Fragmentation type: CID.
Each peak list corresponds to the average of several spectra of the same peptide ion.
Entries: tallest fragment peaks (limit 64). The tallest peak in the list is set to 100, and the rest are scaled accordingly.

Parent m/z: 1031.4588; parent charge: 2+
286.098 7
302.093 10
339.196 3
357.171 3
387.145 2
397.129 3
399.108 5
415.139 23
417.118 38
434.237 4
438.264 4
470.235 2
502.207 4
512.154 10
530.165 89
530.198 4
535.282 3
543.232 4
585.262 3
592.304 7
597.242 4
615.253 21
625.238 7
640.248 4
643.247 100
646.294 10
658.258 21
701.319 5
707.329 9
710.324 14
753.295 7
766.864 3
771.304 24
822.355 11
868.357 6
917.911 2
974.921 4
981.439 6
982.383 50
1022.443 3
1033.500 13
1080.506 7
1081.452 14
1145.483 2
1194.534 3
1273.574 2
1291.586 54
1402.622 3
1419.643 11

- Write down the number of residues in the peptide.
  Length: 19 residues.

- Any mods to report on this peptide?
  Modified: yes (acetylation on the N-terminus, carbamidomethylation on C11 and deamidation on N13).

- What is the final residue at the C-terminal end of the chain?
  Lysine, symbol K.

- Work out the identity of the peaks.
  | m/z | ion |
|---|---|
| 286.098 | b3 |
| 302.093 | DGE internal |
| 339.196 | IQP internal |
| 357.171 | DIQ internal |
| 387.145 | a4 |
| 397.129 | b4-H2O |
| 415.139 | b4 |
| 417.118 | DGED internal |
| 434.237 | y4 |
| 438.264 | QPLV internal |
| 470.235 | PLVC(+57.02) internal |
| 512.154 | b5-H2O |
| 530.165 | b5 |
| 535.282 | y5 |
| 585.262 | PLVC(+57.02)D internal |
| 592.304 | y6 |
| 615.253 | a6 |
| 625.238 | b6-H2O |
| 643.247 | b6 |
| 646.294 | y12 2+ |
| 701.319 | y13-H2O 2+ |
| 707.329 | y7 |
| 710.324 | y13 2+ |
| 753.295 | b7-H2O |
| 766.864 | y14 2+ |
| 771.304 | b7 |
| 822.355 | y8 |
| 868.357 | b8 |
| 974.921 | y18 2+ |
| 981.439 | b9 |
| 982.383 | y9 |
| 1022.443 | precursor-H2O 2+ |
| 1080.506 | b10 |
| 1081.452 | y10 |
| 1194.534 | y11 |
| 1273.574 | y12-H2O |
| 1291.586 | y12 |
| 1402.622 | y13-NH3 |
| 1419.643 | y13 |

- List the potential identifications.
  (+42.01)-ADGEDIQPLVC(+57.02)DN(+0.98)GTGMVK
Confidence: 99%
Not ruled out: nothing close

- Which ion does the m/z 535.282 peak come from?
  What appears at m/z 535.282 is y5, namely the last 5 residues (TGMVK), charge 1+.

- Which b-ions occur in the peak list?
  b3, b4, b5, b6, b7, b8, b9 and b10.

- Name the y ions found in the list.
  y4, y5, y6, y7, y8, y9, y10, y11, y12, y13, y14 and y18.